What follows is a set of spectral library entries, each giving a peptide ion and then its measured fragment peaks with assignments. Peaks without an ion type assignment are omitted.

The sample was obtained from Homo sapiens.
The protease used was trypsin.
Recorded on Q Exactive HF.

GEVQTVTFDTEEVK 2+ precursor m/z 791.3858
187.070;26 [b2]  228.134;15 [internal-VQ]  286.140;15 [b3]  311.172;7 [internal-VQT-H2O]  329.180;3 [internal-VQT]  414.199;6 [b4]  497.236;10 [b5-H2O]  515.244;6 [b5]  596.303;11 [b6-H2O]  605.313;9 [y5]
697.350;5 [b7-H2O]  720.344;9 [y6]  867.408;32 [y7]  968.453;100 [y8]  1067.525;40 [y9]  1168.568;97 [y10]  1278.623;16 [y11-H2O]  1296.629;9 [y11]
Confidence in the match: 99%

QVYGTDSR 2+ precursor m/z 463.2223
136.076;47 [immonium Y]  158.092;4 [y1-NH3]  175.119;6 [y1]  200.139;28 [a2]  210.124;16 [b2-H2O]  211.108;4 [b2-NH3]  228.135;7 [b2]  262.151;68 [y2]  377.178;7 [y3]  478.226;13 [y4]
517.237;8 [y5-H2O]  535.247;60 [y5]  646.285;13 [b6-H2O]  680.300;14 [y6-H2O]  698.311;100 [y6]  797.380;5 [y7]
Confidence in the match: 99%